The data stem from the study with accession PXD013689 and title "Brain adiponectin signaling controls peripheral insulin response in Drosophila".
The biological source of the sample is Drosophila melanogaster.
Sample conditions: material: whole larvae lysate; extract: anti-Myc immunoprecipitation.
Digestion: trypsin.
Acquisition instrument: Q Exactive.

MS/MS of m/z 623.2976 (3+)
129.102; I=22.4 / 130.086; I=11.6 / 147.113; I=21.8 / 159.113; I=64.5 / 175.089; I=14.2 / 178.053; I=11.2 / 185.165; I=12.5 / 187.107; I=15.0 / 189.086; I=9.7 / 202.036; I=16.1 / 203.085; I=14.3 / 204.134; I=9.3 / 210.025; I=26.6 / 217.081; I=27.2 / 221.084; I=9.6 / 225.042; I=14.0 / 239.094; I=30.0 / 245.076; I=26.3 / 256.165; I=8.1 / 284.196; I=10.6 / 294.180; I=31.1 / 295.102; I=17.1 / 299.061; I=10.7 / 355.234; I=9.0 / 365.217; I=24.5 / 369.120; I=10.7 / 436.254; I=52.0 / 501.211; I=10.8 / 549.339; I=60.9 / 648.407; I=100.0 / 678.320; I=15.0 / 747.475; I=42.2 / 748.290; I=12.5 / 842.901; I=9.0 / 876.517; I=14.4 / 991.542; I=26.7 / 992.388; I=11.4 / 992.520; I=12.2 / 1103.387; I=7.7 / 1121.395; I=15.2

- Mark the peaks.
  129.10 y1-H2O; 130.09 y1-NH3; 147.11 y1; 175.09 a2; 189.09 int TS; 203.09 b2; 217.08 int DE-CO; 245.08 int DE; 256.17 int IAA; 284.20 int VIA; 294.18 y2; 355.23 int VIAA; 365.22 y3; 436.25 y4; 501.21 b6-H2O; 549.34 y5; 648.41 y6; 747.48 y7; 748.29 b8; 876.52 y8; 991.54 y9; 1103.39 b11-H2O; 1121.40 b11

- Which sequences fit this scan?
  MATSGANDEDEVVIAAFK
P(correct): 0.99

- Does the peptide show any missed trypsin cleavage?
  Zero.